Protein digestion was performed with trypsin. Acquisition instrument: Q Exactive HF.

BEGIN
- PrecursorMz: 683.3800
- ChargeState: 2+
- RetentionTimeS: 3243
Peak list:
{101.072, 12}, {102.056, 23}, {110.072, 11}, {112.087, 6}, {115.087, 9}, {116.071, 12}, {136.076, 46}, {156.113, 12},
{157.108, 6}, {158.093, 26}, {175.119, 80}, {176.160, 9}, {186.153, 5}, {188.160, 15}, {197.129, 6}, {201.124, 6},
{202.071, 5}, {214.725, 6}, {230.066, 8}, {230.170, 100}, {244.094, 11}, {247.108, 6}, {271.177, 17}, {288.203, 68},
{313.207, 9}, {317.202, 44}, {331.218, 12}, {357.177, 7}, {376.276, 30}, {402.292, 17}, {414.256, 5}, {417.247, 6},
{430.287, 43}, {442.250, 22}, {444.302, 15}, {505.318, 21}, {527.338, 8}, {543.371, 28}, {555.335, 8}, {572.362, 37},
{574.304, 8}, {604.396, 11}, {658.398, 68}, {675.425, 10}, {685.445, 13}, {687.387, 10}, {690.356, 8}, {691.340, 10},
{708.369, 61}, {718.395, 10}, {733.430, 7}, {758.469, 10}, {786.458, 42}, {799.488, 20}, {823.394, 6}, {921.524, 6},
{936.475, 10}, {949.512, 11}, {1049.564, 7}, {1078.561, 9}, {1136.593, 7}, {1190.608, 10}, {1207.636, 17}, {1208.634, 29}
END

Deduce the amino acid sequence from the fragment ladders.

Since the precursor at m/z 683.3800 has charge 2+, its neutral mass is 1364.745 Da.

y ions in order from the C-terminus, measured from water plus a proton (19.018):
y1 175.119: +156.101 = R
y2 288.203: +113.084 = L/I
y3 417.247: +129.044 = E
y5 708.369: +291.122 = possibly Q + Y (order not shown)
y6 823.394: +115.025 = D
y7 936.475: +113.081 = L/I
y8 1049.564: +113.089 = L/I
Beyond the last y ion, up to the whole peptide (MH+): 316.19 = S with the terminal +229.16

Reading from the N-terminal end, the b series starts at a proton (1.007):
b1 317.202: +316.195 = S with the terminal +229.16
b2 430.287: +113.085 = L/I
b3 543.371: +113.084 = L/I
b4 658.398: +115.027 = D
b5 786.458: +128.060 = Q
b6 949.512: +163.054 = Y
b7 1078.561: +129.049 = E
Last b ion to MH+ minus water: 269.18 = possibly L/I + R (order not shown)

Peptide match [+229.1629]-SIIDQYELR; calc. mass 1364.750 Da. The steps do not tell L from I, so the letters chosen there are not shown by the ladders.

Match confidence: probable
Annotation:
175.119 y1+
288.203 y2+
417.247 y3+
708.369 y5+
823.394 y6+
936.475 y7+
1049.564 y8+
317.202 b1+
430.287 b2+
543.371 b3+
658.398 b4+
786.458 b5+
949.512 b6+
1078.561 b7+
157.108 y1-H2O+
158.093 y1-NH3+
271.177 y2-NH3+
690.356 y5-H2O+
691.340 y5-NH3+
402.292 a2+
921.524 a6+
244.094 internal DQ
357.177 internal IDQ
101.072 Q immonium
102.056 E immonium
112.087 R-NH3 immonium
136.076 Y immonium
230.170 tag ion